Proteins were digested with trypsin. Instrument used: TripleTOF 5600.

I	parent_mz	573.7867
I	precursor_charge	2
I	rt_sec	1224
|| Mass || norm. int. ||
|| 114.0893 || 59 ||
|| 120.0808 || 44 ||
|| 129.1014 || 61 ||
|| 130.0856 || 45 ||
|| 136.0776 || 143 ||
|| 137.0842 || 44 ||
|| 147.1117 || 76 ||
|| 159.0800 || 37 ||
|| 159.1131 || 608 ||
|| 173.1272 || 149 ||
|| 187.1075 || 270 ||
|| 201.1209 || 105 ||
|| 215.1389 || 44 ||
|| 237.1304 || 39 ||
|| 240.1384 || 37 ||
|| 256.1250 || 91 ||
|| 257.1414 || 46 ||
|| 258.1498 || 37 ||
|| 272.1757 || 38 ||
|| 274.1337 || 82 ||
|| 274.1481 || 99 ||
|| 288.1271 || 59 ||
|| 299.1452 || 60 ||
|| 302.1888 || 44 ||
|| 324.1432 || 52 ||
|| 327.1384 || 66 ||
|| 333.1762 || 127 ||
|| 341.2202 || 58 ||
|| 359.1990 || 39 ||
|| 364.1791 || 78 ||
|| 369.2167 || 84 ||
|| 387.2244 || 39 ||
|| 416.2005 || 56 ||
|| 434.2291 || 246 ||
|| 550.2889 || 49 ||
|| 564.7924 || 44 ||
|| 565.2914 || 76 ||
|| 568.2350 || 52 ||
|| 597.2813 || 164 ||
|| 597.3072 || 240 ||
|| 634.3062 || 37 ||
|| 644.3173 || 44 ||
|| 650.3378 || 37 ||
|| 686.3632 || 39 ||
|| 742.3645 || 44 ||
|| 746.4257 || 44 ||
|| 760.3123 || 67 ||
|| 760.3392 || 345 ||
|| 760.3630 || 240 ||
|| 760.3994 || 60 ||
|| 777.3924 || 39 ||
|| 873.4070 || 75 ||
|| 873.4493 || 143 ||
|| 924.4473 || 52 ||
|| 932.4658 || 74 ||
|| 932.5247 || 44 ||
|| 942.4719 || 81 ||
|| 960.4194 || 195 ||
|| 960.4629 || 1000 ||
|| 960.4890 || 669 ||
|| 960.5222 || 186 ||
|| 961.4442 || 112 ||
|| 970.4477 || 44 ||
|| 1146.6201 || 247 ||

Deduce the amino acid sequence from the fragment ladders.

Precursor at m/z 573.7867 and 2+, hence neutral mass 1145.559 Da.

y-ion series, C-terminus onward, starting at 19.018 (water plus a proton):
y1 147.1117: +128.0939 = K
y? 333.1762: +186.0645 = a gap consistent with W, or A + D, or E + G
y? 434.2291: +101.0529 = T
y? 597.2813: +163.0522 = Y
y? 760.3630: +163.0817 = Y
y? 873.4493: +113.0863 = L/I
y? 960.4629: +87.0136 = S
Interval from the last y ion to the full peptide (MH+): 186.10 = a gap consistent with S + V

b series read N-terminus first; origin at a proton (1.007):
b2 187.1075: +186.1002 = a gap consistent with S + V
b4 387.2244: +200.1169 = a gap consistent with L/I + S, or T + V
b5 550.2889: +163.0645 = Y

These singly charged ions give only part of the sequence: <186.1002>SLYYT<186.0645>K. Read L as L or I.

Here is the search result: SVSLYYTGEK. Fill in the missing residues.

Gap 186.1002 -> SV (186.100)
Gap 186.0645 -> GE (186.064)
Peptide mass: 1145.560 Da (calculated).

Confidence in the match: 0.99
Matched peaks:
129.1014,y1-H2O
130.0856,y1-NH3
136.0776,Imm-Y
147.1117,y1
159.1131,a2
187.1075,b2
256.1250,b3-H2O
258.1498,y2-H2O
299.1452,y5 2+
333.1762,y3
369.2167,b4-H2O
387.2244,b4
434.2291,y4
550.2889,b5
564.7924,prec-H2O 2+
597.2813,y5
760.3630,y6
873.4493,y7
942.4719,y8-H2O
960.4629,y8